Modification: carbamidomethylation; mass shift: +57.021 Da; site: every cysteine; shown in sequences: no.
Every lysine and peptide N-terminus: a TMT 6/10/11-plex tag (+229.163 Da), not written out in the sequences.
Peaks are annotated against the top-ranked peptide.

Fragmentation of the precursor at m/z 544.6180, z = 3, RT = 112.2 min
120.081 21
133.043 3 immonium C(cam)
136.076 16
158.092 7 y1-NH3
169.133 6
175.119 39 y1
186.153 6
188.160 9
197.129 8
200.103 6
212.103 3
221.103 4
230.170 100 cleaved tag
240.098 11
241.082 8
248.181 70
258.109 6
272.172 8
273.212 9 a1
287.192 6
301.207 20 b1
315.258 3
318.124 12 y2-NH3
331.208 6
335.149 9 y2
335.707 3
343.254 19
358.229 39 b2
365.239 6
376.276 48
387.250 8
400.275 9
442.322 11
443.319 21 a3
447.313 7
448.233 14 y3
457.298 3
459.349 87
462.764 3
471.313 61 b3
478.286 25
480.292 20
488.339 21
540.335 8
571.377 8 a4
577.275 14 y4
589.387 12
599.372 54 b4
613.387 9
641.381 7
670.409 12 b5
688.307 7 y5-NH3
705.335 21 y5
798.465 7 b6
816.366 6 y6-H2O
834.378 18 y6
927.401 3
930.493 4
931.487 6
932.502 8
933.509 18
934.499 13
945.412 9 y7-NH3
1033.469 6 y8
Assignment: AGLQAQEQELCR
Conf.: 0.99
Modifications: only the fixed ones
Molecular formula: C64[13C]4H115N20[15N]O23S
Error: +1.3 ppm
Intensity explained: 47%
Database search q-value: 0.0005
Taxon: Homo sapiens
Order taken from the database: none

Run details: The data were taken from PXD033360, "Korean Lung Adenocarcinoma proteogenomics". Source organism: Homo sapiens. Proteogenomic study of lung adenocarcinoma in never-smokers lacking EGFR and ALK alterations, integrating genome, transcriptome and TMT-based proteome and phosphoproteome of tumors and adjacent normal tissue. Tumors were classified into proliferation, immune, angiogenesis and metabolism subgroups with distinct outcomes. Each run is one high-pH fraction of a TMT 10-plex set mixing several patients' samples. Sample details: material: lung tissue; clinical group: never-smoker lung adenocarcinoma without EGFR or ALK alteration; extract: tryptic peptides, high-pH reversed-phase fraction, global proteome; fraction: 23. Protein cleavage by trypsin. Measured on Q Exactive (HCD).